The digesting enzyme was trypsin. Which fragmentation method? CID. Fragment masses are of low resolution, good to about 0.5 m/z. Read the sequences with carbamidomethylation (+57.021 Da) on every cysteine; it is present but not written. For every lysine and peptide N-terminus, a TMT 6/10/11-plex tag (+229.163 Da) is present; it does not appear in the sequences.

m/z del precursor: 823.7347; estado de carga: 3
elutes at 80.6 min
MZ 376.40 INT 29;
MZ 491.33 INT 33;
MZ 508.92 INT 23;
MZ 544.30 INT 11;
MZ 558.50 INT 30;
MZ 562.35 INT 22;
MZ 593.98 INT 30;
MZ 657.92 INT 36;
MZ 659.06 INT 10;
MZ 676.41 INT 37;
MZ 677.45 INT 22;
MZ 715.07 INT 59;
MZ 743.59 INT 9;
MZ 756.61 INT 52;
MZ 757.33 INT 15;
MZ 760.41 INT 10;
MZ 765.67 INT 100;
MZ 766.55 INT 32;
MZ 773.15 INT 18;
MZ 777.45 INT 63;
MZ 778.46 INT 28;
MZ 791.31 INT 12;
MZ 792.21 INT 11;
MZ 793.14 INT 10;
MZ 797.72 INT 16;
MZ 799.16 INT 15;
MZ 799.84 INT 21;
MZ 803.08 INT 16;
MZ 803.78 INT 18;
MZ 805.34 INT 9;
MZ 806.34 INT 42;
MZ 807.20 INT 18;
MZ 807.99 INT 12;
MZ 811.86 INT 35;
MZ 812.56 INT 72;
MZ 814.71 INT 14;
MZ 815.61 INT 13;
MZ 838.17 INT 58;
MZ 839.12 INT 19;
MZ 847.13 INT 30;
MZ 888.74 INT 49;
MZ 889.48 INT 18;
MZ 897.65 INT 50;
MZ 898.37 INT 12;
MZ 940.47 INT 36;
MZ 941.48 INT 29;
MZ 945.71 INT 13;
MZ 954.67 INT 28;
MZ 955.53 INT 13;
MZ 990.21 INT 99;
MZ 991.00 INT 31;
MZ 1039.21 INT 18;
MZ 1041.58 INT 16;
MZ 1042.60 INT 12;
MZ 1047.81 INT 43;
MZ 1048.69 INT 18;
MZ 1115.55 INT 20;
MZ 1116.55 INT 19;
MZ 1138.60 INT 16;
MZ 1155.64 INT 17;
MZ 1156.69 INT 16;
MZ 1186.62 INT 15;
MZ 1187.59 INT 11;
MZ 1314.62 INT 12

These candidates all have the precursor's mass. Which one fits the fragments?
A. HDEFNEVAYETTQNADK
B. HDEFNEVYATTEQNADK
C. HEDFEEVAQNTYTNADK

Choose C, HEDFEEVAQNTYTNADK. Ion types: b and y; matched: 9 for A, 9 for B and 24 for C.

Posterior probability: 99%
Identified fragments: y_1 376.40 | y_2 491.33 | y_3 562.35 | y_4 676.41 | y_5 777.45 | y_6 940.47 | y_7 1041.58 | y_8 1155.64 | b_6^2+ 508.92 | b_7 1115.55 | b_7^2+ 558.50 | b_8 1186.62 | b_8^2+ 593.98 | b_9 1314.62 | b_9^2+ 657.92 | b_10^2+ 715.07 | b_11^2+ 765.67 | b_12^2+ 847.13 | b_13^2+ 897.65 | b_14^2+ 954.67 | b_15^2+ 990.21 | b_16^2+ 1047.81 | y_5-NH3 760.41 | y_8-NH3 1138.60 | b_11-H2O^2+ 756.61 | y_5 isotope 778.46 | y_7 isotope 1042.60 | y_8 isotope 1156.69 | b_8 isotope 1187.59